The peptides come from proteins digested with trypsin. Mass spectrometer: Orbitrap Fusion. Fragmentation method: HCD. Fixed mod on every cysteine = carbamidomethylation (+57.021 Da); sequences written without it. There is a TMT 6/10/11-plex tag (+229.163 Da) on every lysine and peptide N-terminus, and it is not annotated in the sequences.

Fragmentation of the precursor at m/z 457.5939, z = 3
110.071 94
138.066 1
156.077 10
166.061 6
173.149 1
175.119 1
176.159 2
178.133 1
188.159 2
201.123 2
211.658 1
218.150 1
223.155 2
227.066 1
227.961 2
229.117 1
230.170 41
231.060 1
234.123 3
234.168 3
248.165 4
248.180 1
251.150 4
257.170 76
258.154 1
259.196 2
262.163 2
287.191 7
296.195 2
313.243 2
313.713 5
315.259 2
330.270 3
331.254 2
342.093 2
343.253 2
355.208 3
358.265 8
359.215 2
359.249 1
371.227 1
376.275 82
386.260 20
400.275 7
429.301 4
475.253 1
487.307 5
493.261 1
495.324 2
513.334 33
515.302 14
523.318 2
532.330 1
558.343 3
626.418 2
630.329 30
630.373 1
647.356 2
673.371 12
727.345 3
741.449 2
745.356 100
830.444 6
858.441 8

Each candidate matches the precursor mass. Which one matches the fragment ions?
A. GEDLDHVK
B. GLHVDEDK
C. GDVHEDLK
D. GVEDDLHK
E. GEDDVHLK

D, sequence GVEDDLHK.

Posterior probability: 99%
Peak identities:
110.071: imm(H)
201.123: int. VE-CO
223.155: int. LH-CO
229.117: int. VE
230.170: cleaved tag
231.060: int. DD
251.150: int. LH
257.170: y2++
259.196: a1
287.191: b1
313.713: y3++
358.265: a2
359.249: y1-NH3
371.227: y4++
376.275: y1
386.260: b2
487.307: a3
493.261: y6++
495.324: y2-H2O
513.334: y2
515.302: b3
626.418: y3
630.329: b4
727.345: b5-H2O
741.449: y4
745.356: b5
830.444: a6
858.441: b6